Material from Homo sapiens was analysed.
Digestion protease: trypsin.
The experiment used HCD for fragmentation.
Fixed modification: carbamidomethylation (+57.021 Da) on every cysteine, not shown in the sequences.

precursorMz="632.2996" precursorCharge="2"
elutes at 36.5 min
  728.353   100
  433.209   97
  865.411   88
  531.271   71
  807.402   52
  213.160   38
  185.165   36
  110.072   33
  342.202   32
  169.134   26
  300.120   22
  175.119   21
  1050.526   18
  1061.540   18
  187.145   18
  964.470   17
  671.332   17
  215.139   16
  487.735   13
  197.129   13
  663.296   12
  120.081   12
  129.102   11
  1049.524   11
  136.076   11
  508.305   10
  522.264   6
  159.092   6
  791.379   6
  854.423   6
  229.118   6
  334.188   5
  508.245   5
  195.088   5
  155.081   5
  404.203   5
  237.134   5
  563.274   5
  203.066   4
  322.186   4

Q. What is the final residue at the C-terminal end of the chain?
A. Arginine [R].

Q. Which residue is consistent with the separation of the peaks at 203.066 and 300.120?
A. The two peaks differ by 97.054; this matches proline (P), residue mass 97.053.

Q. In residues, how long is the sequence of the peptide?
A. 10 amino acid residues.

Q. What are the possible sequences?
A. N(+0.98)SPVHGYWFR [near certain]

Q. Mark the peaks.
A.
imm. H	110.072
imm. F	120.081
imm. Y	136.076
imm. W	159.092
PV-28 internal	169.134
y1	175.119
HG internal	195.088
PV internal	197.129
b2	203.066
VH internal	237.134
b3	300.120
y2	322.186
PVH internal	334.188
y6^2	433.209
y8^2	531.271
y4	671.332
y5	728.353
y6	865.411
y8	1061.540

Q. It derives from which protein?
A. Myeloid cell surface antigen CD33 (CD33, P20138), residues 53 to 62.

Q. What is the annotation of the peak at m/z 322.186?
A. m/z 322.186, ion y2, the last 2 residues (FR), charge 1+.

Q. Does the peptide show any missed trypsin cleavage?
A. No.